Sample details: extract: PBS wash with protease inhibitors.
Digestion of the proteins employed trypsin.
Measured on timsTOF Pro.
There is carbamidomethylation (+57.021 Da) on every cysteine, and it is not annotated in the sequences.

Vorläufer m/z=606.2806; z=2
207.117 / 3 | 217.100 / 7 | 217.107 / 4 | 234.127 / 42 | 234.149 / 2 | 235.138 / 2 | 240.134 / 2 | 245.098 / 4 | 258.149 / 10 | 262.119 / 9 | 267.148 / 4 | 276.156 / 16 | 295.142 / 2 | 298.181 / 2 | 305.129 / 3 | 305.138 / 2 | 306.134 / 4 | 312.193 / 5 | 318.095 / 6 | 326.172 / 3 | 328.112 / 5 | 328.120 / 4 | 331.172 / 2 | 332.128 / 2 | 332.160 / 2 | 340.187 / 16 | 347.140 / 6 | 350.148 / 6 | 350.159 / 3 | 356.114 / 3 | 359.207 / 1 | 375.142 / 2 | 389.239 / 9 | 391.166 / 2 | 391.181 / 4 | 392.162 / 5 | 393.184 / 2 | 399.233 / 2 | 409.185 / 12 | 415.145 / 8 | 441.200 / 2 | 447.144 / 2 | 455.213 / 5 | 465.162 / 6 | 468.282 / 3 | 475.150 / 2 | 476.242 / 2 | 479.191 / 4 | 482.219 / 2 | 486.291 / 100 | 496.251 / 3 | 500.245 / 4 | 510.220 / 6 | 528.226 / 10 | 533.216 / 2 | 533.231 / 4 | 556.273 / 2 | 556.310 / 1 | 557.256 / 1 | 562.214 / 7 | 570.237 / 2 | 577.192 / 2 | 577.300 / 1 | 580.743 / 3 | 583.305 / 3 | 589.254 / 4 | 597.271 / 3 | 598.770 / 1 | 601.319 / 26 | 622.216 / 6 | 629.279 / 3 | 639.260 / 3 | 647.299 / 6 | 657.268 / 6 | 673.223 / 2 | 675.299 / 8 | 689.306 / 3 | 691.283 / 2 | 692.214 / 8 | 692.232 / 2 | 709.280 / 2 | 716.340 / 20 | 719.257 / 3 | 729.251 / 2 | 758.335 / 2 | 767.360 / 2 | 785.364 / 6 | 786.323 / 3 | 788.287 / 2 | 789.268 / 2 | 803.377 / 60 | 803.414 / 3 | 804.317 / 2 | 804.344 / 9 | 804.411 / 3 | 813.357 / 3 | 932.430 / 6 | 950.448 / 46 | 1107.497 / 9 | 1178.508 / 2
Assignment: NFFSDDPLEK
Estimated confidence: 99%
Chemical formula: C55H78N12O19 | Precursor mass error: -3.3 ppm | Share of listed intensity explained: 66% | Bonds covered: 7 of 9 | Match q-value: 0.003 | Observed mass: 1210.547 Da | Stretches of unproven order: N1-F2, E9-K10
Peak annotations:
y4	486.29
y7	803.38
y8	950.45
a2	234.13
y5	601.32
y6	716.34
internal-PLE	340.19
y2	276.16
b3	409.19
y2-H2O	258.15
y3	389.24
b2	262.12
internal-SDDP	415.15
y7-H2O	785.36
internal-FSDD	465.16
y8-H2O	932.43
internal-SDD	318.10
internal-DDP	328.11
internal-DPLE	455.21
b3-NH3	392.16
b3-H2O	391.18
b4-NH3	479.19
internal-FF-CO	267.15
prec-H2O++	597.27
y4-H2O	468.28
y6-NH3++	350.16
y5-H2O	583.31
internal-DPL	326.17
internal-DDPL	441.20
internal-FF	295.14
y7-H2O++	393.18